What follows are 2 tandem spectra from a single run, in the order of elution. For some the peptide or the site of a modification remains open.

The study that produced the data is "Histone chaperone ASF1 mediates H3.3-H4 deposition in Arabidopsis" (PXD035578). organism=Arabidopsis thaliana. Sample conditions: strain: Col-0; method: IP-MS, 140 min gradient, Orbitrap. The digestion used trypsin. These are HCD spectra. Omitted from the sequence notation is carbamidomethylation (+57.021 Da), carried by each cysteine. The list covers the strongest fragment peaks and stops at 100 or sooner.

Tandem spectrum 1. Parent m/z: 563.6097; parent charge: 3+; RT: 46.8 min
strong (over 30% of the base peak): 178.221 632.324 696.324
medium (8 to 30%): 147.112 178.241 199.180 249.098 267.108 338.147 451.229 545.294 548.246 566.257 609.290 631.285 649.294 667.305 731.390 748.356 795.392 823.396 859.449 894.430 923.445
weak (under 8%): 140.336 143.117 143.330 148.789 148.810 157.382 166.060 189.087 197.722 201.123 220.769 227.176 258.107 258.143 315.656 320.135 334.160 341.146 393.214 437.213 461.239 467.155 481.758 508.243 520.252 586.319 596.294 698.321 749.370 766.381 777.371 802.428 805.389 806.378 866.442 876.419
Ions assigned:
147.112 → y_1 +K
393.214 → y_3 +M[Oxidation]V
508.243 → y_4 +S[Formyl]
609.290 → y_5 +T
696.324 → y_6 +S
795.392 → y_7 +V
923.445 → y_9 +GA
267.108 → b_2 +EH
338.147 → b_3 +A
451.229 → b_4 +L
566.257 → b_5 +D
667.305 → b_6 +T
334.160 → b_6++
766.381 → b_7 +V
823.396 → b_8 +G
894.430 → b_9 +A
545.294 → y_5-CH4SO
632.324 → y_6-CH4SO
731.390 → y_7-CH4SO
802.428 → y_8-CH4SO
859.449 → y_9-CH4SO
249.098 → b_2-H2O
320.135 → b_3-H2O
548.246 → b_5-H2O
649.294 → b_6-H2O
748.356 → b_7-H2O
805.389 → b_8-H2O
876.419 → b_9-H2O
866.442 → a_9
189.087 → int. ST
201.123 → int. TV
258.143 → int. TVG
437.213 → int. HALD
Interpretation: EHALDTVGAVSTS[Formyl]M[Oxidation]VK
Match probability: 90%

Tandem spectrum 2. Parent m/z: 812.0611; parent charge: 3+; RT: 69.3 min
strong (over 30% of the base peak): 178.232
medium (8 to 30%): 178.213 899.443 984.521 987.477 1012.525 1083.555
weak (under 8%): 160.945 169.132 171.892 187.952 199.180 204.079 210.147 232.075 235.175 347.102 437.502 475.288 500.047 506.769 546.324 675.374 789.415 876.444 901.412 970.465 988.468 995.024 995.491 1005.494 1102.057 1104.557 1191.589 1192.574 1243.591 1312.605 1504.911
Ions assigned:
475.288 → y_4
546.324 → y_5 +A
675.374 → y_6 +E
789.415 → y_7 +N
876.444 → y_8 +S
1005.494 → y_9 +T[Formyl]
1104.557 → y_10 +V
1191.589 → y_11 +S
995.024 → y_18++
1102.057 → y_20++ +DV
232.075 → b_2 +AC
347.102 → b_3 +D
899.443 → b_8
1012.525 → b_9 +I
506.769 → b_9++
1083.555 → b_10 +A
1243.591 → b_11 +C
987.477 → y_9-H2O
988.468 → y_9-NH3
995.491 → b_9-NH3
1312.605 → b_12-H2O
204.079 → a_2
Interpretation: ACDVTRPVIACSVT[Formyl]SNEASQLK
Match probability: 75%
Alternatives: ACDVTRPVIACSVTS[Formyl]NEASQLK, 10%
These differ only in where the modification sits.